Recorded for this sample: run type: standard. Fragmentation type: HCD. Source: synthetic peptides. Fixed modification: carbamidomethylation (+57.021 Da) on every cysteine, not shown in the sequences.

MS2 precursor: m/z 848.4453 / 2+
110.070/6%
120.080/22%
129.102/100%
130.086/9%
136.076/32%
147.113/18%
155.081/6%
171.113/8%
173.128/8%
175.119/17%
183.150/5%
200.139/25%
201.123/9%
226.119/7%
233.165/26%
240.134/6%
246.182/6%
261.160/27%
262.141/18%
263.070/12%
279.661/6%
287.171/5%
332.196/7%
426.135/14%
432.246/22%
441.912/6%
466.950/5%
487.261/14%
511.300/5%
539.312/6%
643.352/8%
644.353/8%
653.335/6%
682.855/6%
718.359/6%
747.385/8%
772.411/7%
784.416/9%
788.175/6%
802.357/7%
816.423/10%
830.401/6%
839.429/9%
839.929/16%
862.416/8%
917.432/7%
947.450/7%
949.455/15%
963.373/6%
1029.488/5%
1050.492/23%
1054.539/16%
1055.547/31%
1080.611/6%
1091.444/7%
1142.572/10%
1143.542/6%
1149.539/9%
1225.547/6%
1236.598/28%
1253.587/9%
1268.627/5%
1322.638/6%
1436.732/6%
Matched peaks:
120.08 → imm. F
129.10 → y1-H2O+
130.09 → y1-NH3+
147.11 → y1+
233.17 → a2+
261.16 → b2+
262.14 → y2+
287.17 → int. AKS
332.20 → b3+
432.25 → y4+
682.86 → y13++
718.36 → y14++
747.39 → y7+
839.43 → precursor-H2O++
839.93 → precursor-NH3++
862.42 → y8+
949.46 → y9+
1050.49 → y10+
1236.60 → y12+
Potential peptides:
1. LFAKSVTSDSLDGIDK: firm
PTMs: none | Elemental formula: C74H122N18O27 | Calculated mass: 1694.8727 Da | Precursor error: +2.0 ppm | Bond coverage: 10 of 15